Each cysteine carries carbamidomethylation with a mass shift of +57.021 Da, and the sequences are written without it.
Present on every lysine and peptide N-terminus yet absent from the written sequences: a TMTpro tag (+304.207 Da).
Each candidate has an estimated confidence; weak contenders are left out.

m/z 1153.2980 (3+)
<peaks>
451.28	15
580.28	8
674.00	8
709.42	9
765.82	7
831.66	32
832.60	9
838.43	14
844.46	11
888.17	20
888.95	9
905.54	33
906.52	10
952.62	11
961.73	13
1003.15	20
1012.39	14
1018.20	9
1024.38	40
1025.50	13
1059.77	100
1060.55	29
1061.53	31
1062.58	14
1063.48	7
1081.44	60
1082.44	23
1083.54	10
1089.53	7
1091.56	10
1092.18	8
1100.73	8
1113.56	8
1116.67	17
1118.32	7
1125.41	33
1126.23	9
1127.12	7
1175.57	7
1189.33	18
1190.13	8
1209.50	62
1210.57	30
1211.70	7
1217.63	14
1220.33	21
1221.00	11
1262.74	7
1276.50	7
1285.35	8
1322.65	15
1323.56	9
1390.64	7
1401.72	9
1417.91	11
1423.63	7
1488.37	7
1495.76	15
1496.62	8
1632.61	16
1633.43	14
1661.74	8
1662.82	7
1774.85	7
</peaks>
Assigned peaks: 451.28 (y1+), 580.28 (y2+), 709.42 (y3+), 838.43 (y4+), 1024.38 (y6+), 1081.44 (y7+), 1209.50 (y9+), 1322.65 (y10+), 905.54 (b6+), 1061.53 (b8+), 1175.57 (b9+), 1262.74 (b10+), 1390.64 (b11+), 1661.74 (b14+), 831.66 (b14++), 1774.85 (b15+), 888.17 (b15++), 961.73 (b16++), 1012.39 (b17++), 1125.41 (b19++), 1189.33 (b21++), 1217.63 (b22++), 1089.53 (y18-H2O++), 952.62 (b16-H2O++), 1003.15 (b17-H2O++), 1059.77 (b18-H2O++), 1495.76 (b27-H2O++ or b27-NH3++), 906.52 (b6+ isotope), 1025.50 (y6+ isotope), 1062.58 (b8+ isotope), 1082.44 (y7+ isotope), 1210.57 (y9+ isotope), 1323.56 (y10+ isotope), 1662.82 (b14+ isotope)
Matches:
  MVVTAVGVNSQTGIIFTLLGAGGEEEEK, 99%
Modified residues: only the fixed ones
Elemental formula: C140[13C]14H255N33[15N]4O49S
Calculated mass: 3456.8671 Da
Mass error: +1.5 ppm
Share of listed intensity explained: 70%
Cleavages seen: 17 of 27

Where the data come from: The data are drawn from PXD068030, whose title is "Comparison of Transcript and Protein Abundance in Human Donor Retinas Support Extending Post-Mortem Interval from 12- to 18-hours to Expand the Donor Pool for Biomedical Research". Species of origin: Homo sapiens. Sample conditions: material: retina (macular punch inferior to fovea); mixed in multiplex: post-mortem interval 12 h and 18 h, 7 donors; fraction: high pH fraction 34% acetonitrile. Digestion protease: trypsin. The instrument in this experiment was Orbitrap Eclipse; ions were fragmented by CID. Fragment m/z values are accurate only to about 0.5.